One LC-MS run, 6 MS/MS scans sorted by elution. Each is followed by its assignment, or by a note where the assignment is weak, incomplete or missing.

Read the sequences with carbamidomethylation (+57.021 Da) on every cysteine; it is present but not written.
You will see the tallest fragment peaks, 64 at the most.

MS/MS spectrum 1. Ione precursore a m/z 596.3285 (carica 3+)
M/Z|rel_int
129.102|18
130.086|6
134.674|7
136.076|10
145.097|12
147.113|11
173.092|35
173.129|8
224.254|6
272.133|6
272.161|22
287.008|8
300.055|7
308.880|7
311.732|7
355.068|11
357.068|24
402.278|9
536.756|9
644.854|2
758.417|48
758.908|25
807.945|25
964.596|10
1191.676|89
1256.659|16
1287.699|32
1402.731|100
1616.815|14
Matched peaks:
- 129.102: y1-H2O
- 130.086: y1-NH3
- 145.097: a2
- 147.113: y1
- 173.092: b2
- 272.161: b3
- 758.417: y15++
- 807.945: y16++
- 1287.699: y13
- 1402.731: y14
Interpretation: TAVIN(deam)AASGRQTVDAALK
Confidence in the match: medium
Runners-up: TAVINAASGRQ(deam)TVDAALK, very low
These differ only in where the modification sits.
Measured neutral mass: 1785.964 Da

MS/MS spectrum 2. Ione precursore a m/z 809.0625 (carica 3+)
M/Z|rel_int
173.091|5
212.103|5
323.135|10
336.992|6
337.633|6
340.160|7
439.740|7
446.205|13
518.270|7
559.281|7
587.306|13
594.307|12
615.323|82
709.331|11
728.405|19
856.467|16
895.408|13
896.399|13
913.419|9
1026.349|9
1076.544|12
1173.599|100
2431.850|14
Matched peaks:
- 212.103: int. NP
- 340.160: int. PNQ
- 446.205: int. QPGY
- 518.270: y4
- 587.306: y10++
- 615.323: y5
- 728.405: y6
- 856.467: y7
- 895.408: b8-H2O
- 896.399: b8-NH3
- 913.419: b8
- 1076.544: y9
- 1173.599: y10
Interpretation: QPINTMNNPNQPGYQIPSQQR
Confidence in the match: fairly high
Error: +2.2 ppm
Backbone bonds with an ion: 7 of 20
Measured neutral mass: 2424.166 Da
Order not fixed by the main ion series: Q1-N8, P9-Q11, G13-Y14, S18-R21

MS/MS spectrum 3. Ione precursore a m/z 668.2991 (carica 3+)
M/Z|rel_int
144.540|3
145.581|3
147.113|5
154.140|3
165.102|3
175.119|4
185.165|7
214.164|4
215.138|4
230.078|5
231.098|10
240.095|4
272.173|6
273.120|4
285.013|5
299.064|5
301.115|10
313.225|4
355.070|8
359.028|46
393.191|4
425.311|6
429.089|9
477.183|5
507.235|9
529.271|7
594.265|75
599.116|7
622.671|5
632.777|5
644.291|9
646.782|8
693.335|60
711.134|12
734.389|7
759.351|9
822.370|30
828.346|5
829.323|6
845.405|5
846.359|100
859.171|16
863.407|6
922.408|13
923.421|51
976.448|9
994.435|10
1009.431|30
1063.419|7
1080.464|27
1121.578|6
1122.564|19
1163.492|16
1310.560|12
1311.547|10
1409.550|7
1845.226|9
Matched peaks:
- 175.119: y1
- 231.098: int. TE
- 393.191: y3
- 507.235: y4
- 529.271: b4
- 594.265: y5
- 644.291: b5
- 646.782: b11-H2O++
- 693.335: y6
- 822.370: y7
- 828.346: b7-H2O
- 829.323: b7-NH3
- 846.359: b7
- 923.421: y8
- 976.448: y9-H2O
- 1009.431: b8
- 1063.419: b9-NH3
- 1080.464: b9
- 1163.492: b10-H2O
- 1310.560: b11
Interpretation: (carb)-SRIEDSDYATEVSNMSR
Confidence in the match: medium
Measured neutral mass: 2001.875 Da

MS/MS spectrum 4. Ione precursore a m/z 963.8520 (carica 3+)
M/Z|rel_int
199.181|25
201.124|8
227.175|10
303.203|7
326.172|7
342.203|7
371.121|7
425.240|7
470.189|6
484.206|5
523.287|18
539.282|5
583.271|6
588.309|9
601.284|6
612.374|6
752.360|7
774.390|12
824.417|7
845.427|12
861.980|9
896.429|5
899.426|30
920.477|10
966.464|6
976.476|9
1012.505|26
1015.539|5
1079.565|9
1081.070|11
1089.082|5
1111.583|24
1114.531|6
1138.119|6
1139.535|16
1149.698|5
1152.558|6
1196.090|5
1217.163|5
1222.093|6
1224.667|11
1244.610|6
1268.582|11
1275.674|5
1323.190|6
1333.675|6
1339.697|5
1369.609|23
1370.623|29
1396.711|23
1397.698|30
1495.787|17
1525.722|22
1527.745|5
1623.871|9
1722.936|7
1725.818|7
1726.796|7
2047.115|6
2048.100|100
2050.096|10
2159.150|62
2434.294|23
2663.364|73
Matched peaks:
- 199.181: a2
- 201.124: int. TV
- 227.175: b2
- 303.203: y3
- 326.172: int. PLD
- 342.203: b3
- 425.240: int. PLDV
- 523.287: y5
- 752.360: y7
- 824.417: b8-NH3
- 861.980: y16++
- 899.426: y8
- 920.477: b9-H2O
- 1012.505: y9
- 1015.539: y19-H2O++
- 1079.565: y20-H2O++
- 1111.583: y10
- 1138.119: y21++
- 1217.163: y23++
- 1224.667: y11
- 1323.190: y25-NH3++
- 1339.697: y12
- 1396.711: y13
- 1495.787: y14
- 1623.871: y15
- 1722.936: y16
- 2048.100: y19
- 2159.150: y20-NH3
Interpretation: ILDNGTVQPLDVKVGDIVIFNDGYGVK via the M+1 peak
Confidence in the match: low
Runners-up: ILDN(deam)GTVQPLDVKVGDIVIFNDGYGVK, very low
From protein: Co-chaperonin GroES (groES, P0A1D5)
Position in protein: 48-74
Measured neutral mass: 2888.534 Da (M+1 peak)

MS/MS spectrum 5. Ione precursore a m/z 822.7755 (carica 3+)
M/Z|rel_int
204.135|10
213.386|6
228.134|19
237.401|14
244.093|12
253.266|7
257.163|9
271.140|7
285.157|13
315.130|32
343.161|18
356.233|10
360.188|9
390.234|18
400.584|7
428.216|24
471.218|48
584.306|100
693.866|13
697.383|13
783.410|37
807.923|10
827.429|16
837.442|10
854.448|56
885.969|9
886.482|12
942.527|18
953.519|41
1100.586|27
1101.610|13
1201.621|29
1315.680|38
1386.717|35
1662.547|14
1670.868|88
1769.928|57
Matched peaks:
- 204.135: y2
- 228.134: b2
- 244.093: int. DQ
- 271.140: int. AAQ
- 285.157: int. GGGI
- 315.130: int. ADQ
- 343.161: b3
- 390.234: y4
- 428.216: int. ADQL
- 471.218: b4
- 584.306: b5
- 693.866: y14++
- 697.383: b6
- 783.410: y8
- 827.429: y18-NH3++
- 854.448: y9
- 953.519: y10
- 1100.586: y11
- 1201.621: y12
- 1315.680: y13
- 1386.717: y14
- 1670.868: y18
- 1769.928: y19
Interpretation: (carb)-IADQLIVGGGIANTFVAAQGHSVGK
Confidence in the match: medium
Measured neutral mass: 2465.305 Da

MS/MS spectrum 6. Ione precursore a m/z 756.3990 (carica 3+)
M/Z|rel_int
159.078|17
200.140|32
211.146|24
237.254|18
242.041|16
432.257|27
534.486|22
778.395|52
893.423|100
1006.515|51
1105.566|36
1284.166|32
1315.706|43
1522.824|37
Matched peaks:
- 200.140: a2
- 211.146: int. LP
- 778.395: y7
- 893.423: y8
- 1006.515: y9
- 1105.566: y10
- 1315.706: y12
Interpretation: NIGDDPQVLPIVLN(deam)GPMQAFK
Confidence in the match: fairly high
Error: +3.7 ppm
Backbone bonds with an ion: 5 of 20
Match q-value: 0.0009
Measured neutral mass: 2266.175 Da
Order not fixed by the main ion series: N1-L9, P10-I11, G15-K21

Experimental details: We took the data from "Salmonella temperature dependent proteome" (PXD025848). organism=Salmonella enterica subsp. enterica serovar Typhimurium str. 14028S. The study examines how Salmonella Typhimurium adapts its proteome to growth outside the host, combining nutrient-rich (LB) or minimal (PCN) medium with growth temperatures from 8 °C to 37 °C. Whole-cell lysates of wild-type cultures at late-log phase were analysed by label-free quantification, with three biological replicates per condition. Each lower temperature was compared with 37 °C in the same medium. Late-log cells lysed in 9.3 M urea; DTT reduction, iodoacetamide alkylation, LysC/trypsin digestion; nano-LC on PepMap C18 (50 cm, 180 min gradient) with Q Exactive Plus, data-dependent MS/MS, label-free quantification. Recorded for this sample: strain: 14028s (NCTC 12023); genotype: wild type; material: whole cell lysate; treatment: growth temperature 20 °C; medium: LB medium. Peptides were produced with trypsin as the protease.